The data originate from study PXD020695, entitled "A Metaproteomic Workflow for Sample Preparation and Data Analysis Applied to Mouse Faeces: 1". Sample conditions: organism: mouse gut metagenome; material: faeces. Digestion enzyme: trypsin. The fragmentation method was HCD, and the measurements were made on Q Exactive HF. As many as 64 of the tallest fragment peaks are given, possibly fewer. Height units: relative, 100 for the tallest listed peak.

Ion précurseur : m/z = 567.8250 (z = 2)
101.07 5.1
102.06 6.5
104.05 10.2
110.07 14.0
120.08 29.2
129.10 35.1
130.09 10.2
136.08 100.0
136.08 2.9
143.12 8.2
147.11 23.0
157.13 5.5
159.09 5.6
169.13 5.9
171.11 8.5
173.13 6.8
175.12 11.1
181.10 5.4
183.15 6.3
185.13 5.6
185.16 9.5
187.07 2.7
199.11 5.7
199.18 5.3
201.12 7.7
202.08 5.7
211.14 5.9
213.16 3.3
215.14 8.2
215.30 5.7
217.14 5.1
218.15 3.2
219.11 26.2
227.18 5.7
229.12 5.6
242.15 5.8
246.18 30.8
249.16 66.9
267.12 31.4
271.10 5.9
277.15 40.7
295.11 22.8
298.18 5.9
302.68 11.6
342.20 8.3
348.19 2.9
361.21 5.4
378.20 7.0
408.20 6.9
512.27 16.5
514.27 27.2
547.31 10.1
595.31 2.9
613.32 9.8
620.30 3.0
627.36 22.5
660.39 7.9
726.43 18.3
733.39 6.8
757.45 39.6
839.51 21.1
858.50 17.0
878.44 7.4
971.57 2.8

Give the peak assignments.
y1 147.11
y2 246.18
y3 361.21
y5 547.31
y6 660.39
y7 757.45
y8 858.50
y9 971.57
b2 277.15
b3 378.20
y1-H2O 129.10
y1-NH3 130.09
a2 249.16
internal-TP-CO 171.11
internal-LS-CO 173.13
internal-TP-H2O 181.10
internal-PL-CO 183.15
internal-TP 199.11
internal-LS 201.12
internal-PL 211.14
internal-LT 215.14
internal-PLS 298.18
internal-PLSVD 512.27
Y immonium 136.08

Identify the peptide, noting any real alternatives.
YLTPLSVDVK, probability 0.99